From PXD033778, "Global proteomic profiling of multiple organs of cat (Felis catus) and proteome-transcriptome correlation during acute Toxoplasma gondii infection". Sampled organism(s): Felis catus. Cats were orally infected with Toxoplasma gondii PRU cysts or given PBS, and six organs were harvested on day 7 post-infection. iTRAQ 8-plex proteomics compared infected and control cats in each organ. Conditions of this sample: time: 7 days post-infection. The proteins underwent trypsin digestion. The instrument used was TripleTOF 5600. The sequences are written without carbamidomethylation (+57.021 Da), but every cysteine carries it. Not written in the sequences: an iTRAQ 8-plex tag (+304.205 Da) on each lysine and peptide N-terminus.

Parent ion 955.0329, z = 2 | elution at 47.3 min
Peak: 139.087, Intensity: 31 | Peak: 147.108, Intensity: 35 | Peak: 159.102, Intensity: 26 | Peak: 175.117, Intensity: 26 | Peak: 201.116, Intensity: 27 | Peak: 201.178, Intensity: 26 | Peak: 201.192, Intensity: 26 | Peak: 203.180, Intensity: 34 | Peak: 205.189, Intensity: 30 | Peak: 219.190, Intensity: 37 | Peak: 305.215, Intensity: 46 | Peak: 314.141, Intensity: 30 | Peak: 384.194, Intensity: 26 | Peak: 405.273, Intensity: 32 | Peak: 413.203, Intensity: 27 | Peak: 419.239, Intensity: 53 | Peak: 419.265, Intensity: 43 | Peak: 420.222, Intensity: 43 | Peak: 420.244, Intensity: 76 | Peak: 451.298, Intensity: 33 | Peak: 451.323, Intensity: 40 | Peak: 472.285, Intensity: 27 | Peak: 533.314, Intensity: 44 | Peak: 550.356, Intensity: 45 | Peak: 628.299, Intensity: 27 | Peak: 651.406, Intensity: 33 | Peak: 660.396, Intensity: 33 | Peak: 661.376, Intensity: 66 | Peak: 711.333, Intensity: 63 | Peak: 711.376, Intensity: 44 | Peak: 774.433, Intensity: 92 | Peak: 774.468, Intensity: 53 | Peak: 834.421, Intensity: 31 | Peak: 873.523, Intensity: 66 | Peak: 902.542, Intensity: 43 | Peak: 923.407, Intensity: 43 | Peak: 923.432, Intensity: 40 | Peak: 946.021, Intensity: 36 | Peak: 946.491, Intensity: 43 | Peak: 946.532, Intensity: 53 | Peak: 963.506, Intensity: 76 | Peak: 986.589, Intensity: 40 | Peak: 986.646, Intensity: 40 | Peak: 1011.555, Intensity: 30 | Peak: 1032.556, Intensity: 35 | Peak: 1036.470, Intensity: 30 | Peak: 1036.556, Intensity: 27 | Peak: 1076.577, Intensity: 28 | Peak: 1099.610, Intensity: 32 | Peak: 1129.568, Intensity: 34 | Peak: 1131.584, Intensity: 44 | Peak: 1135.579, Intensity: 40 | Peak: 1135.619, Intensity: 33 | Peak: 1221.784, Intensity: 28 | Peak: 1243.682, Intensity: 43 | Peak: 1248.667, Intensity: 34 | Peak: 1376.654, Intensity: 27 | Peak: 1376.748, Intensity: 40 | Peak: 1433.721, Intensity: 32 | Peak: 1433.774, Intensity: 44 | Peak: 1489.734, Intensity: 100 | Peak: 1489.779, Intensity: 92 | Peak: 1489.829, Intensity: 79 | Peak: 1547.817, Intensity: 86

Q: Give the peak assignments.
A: y1 at 175.117; tag ion at 305.215; y3-NH3 at 384.194; b1 at 420.244; b2 at 533.314; b3 at 661.376; y5 at 711.333; b4 at 774.468; b5 at 873.523; y7 at 923.432; parent-H2O++ at 946.021; parent-NH3++ at 946.491; y9 at 1135.579; y10 at 1248.667; y11 at 1376.748; y12 at 1489.829

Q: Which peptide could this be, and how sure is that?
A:
  DLQLVLPDYFPER	99%

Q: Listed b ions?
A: b1, b2, b3, b4 and b5.

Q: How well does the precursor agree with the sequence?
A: Since the calculated m/z is 955.0223, the error works out to +11.1 ppm.

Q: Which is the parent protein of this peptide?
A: BTB domain-containing protein (KCTD12, A0ABI7WJX0), residues 98 to 110.

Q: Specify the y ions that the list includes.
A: y1, y5, y7, y9, y10, y11 and y12.